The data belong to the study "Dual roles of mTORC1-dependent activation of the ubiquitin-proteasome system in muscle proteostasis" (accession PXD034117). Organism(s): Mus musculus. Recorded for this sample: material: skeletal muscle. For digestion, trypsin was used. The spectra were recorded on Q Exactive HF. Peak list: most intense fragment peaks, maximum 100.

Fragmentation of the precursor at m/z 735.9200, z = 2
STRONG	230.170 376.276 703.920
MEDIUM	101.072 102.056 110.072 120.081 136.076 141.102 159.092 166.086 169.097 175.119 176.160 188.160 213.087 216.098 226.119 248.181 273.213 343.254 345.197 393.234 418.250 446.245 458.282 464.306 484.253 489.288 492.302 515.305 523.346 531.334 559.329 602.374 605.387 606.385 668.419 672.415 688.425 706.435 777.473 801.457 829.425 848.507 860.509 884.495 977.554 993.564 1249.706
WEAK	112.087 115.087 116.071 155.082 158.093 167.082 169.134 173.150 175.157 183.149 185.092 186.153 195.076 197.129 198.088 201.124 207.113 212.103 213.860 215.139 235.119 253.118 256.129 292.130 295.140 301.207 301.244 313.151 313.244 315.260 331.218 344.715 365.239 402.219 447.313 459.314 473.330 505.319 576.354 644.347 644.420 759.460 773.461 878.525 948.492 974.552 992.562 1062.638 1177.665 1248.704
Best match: [TMT6plex]-DTLLEM[Oxidation]FK[TMT6plex]
Confidence: confident
Calculated mass: 1469.8205 Da
Precursor error: +3.3 ppm
Intensity explained: 41%
Backbone bonds with an ion: 7 of 7
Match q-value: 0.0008
Assignments:
m/z 102.056: imm E
m/z 120.081: imm F
m/z 230.170: tag ion
m/z 345.197: b1
m/z 376.276: y1
m/z 418.250: a2
m/z 446.245: b2
m/z 523.346: y2
m/z 531.334: a3
m/z 559.329: b3
m/z 606.385: y3-CH4SO
m/z 644.420: a4
m/z 672.415: b4
m/z 703.920: p-CH4SO^2+
m/z 773.461: a5
m/z 801.457: b5
m/z 848.507: y5-CH4SO
m/z 884.495: b6-CH4SO
m/z 948.492: b6
m/z 1062.638: y7-CH4SO